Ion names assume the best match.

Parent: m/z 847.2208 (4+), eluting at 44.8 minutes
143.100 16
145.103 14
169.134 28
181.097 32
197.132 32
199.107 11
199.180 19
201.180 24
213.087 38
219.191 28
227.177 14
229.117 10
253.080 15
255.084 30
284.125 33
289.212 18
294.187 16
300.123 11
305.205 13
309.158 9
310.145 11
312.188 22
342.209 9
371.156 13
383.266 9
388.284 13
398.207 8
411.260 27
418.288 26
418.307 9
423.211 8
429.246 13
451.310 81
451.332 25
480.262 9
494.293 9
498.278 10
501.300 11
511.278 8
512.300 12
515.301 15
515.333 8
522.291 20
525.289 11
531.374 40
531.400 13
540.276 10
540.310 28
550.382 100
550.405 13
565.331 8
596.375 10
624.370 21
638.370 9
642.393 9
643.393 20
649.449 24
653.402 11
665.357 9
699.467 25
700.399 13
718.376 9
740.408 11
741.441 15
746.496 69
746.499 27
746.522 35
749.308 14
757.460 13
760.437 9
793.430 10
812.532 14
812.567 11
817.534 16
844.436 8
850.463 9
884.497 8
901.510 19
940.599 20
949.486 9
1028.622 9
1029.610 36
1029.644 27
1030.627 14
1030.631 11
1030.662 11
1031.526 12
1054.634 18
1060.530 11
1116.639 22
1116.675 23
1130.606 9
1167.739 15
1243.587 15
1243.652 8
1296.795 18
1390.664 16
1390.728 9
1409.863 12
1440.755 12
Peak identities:
- y1 +K[iTRAQ8plex], 451.310
- y2 +V, 550.382
- y3 +V, 649.449
- y4 +P, 746.499
- y5 +A, 817.534
- y7 +PD, 1029.610
- y7 2+, 515.301
- y8 +S, 1116.639
- b2 +IL, 227.177
- b8, 741.441
- b13, 1243.587
- b14 +F, 1390.664
- b6-H2O, 511.278
- b7-H2O, 624.370
- a2, 199.180
- internal PTI, 312.188
What it could be: {"ILTGGSIVDSEGNFVQPTIVEISPDAPVVK[iTRAQ8plex]": 0.90}
Modifications: an iTRAQ 8-plex tag on K30
Elemental formula: C145[13C]7H249N36[15N]O49
Monoisotopic mass: 3384.8335 Da
Precursor mass error: +6.1 ppm
Intensity explained: 25%
Bond coverage: 11 of 29
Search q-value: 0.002
Neutral mass: 3384.854 Da
Residues the ladder does not order: T3-V8, D9-N13, V15-I22, P24-D25

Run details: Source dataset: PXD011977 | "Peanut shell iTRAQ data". Sampled organism(s): Arachis hypogaea. The proteins had been digested by trypsin. Instrument for these spectra: TripleTOF 5600.